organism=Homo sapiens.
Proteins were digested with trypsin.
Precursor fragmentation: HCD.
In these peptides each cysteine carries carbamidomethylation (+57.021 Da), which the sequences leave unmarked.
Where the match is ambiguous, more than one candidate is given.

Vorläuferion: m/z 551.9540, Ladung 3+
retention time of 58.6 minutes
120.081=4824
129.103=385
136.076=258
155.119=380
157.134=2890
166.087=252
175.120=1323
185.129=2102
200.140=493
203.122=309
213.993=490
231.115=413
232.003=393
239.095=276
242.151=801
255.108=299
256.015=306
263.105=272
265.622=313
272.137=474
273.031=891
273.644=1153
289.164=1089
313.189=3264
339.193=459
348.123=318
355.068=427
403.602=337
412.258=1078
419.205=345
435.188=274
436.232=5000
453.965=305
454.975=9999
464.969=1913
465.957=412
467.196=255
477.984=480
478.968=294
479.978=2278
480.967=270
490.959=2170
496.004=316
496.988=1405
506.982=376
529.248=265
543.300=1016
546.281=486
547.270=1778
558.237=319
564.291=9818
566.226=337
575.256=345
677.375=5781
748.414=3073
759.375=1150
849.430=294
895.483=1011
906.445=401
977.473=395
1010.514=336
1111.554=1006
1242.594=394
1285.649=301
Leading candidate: ALQVMTDFAIQFNR [99%]
Modifications: none
Monoisotopic mass: 1652.8345 Da
Precursor mass error: +3.4 ppm
Protein's organism: Homo sapiens
Residues the ladder does not order: A1-L2
Peaks accounted for:
- immonium F, 120.081
- a2, 157.134
- y1, 175.120
- b2, 185.129
- internal-LQ, 242.151
- internal-DF, 263.105
- y2-NH3, 272.137
- y2, 289.164
- b3, 313.189
- y5^2, 339.193
- internal-MTD, 348.123
- b4, 412.258
- y3-NH3, 419.205
- internal-TDFA, 435.188
- y3, 436.232
- b5, 543.300
- parent-NH3^3, 546.281
- y4-NH3, 547.270
- y4, 564.291
- y5, 677.375
- y6, 748.414
- b7, 759.375
- y7, 895.483
- b8, 906.445
- b9, 977.473
- y8, 1010.514
- y9, 1111.554
- y10, 1242.594